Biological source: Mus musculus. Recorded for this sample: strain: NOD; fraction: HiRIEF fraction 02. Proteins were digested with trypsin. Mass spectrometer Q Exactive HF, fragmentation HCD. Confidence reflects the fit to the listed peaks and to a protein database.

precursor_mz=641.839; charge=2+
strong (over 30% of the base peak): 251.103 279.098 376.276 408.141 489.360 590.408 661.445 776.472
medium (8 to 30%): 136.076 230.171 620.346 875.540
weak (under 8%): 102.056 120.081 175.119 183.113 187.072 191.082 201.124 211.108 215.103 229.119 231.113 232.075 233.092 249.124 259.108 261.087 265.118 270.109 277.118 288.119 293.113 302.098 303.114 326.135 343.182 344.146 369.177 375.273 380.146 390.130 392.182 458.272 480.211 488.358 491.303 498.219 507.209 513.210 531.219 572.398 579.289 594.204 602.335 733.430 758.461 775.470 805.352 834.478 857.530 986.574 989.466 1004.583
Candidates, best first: {"DYEVDATLK[+229.1629]": "99%"}
Formula: C54[13C]4H92N11[15N]O20
Share of listed intensity explained: 87%
Bond coverage: 7 of 8
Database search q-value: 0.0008
Source protein: Collagen alpha-2(I) chain (Col1a2, Q01149)
Position in protein: 1138-1146
Protein's organism: Mus musculus
Neutral mass: 1281.663 Da
Peak labels: imm(E) (102.056), imm(Y) (136.076), internal DA (187.072), internal EV-CO (201.124), internal EV-H2O (211.108), internal VD (215.103), internal EV (229.119), cleaved tag (230.171), a2 (251.103), b2-H2O (261.087), internal YE-CO (265.118), internal DAT-H2O (270.109), b2 (279.098), internal DAT (288.119), internal YE (293.113), internal EVD-H2O (326.135), internal EVD (344.146), y1 (376.276), a3 (380.146), b3-H2O (390.130), internal YEV (392.182), b3 (408.141), y2 (489.360), b4 (507.209), y3-H2O (572.398), y3 (590.408), y4 (661.445), y5-H2O (758.461), y5 (776.472), y6-H2O (857.530), y6 (875.540), y7-H2O (986.574), y7 (1004.583)